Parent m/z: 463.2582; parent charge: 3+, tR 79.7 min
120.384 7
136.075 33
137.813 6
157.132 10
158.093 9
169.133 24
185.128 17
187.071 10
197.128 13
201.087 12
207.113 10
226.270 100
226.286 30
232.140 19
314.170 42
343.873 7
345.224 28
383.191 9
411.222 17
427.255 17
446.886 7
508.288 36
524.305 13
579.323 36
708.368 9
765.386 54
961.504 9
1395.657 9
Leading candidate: IAEIPVGEAYLGR
Probability: 0.99
Other contenders: none
Formula: C63H102N16O19
Calculated monoisotopic mass: 1386.7507 Da
Matched intensity: 70%
Bonds covered: 10 of 12
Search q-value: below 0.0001
Taxon: Chlamydomonas reinhardtii
Ions assigned:
- 232.14: y2+
- 345.22: y3+
- 508.29: y4+
- 579.32: y5+
- 708.37: y6+
- 765.39: y7+
- 961.50: y9+
- 185.13: b2+
- 314.17: b3+
- 427.26: b4+
- 524.31: b5+
- 158.09: y1-NH3+
- 157.13: a2+
- 169.13: int PV-CO
- 187.07: int GE
- 197.13: int PV
- 201.09: int AE
- 383.19: int PVGE
- 411.22: int AEIP
- 136.08: Imm-Y

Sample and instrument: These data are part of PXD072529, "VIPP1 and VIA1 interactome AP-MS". Organisms in this study: Synechocystis sp. PCC 6803 and Chlamydomonas reinhardtii. Protease for the digest: trypsin. Precursors were fragmented using HCD.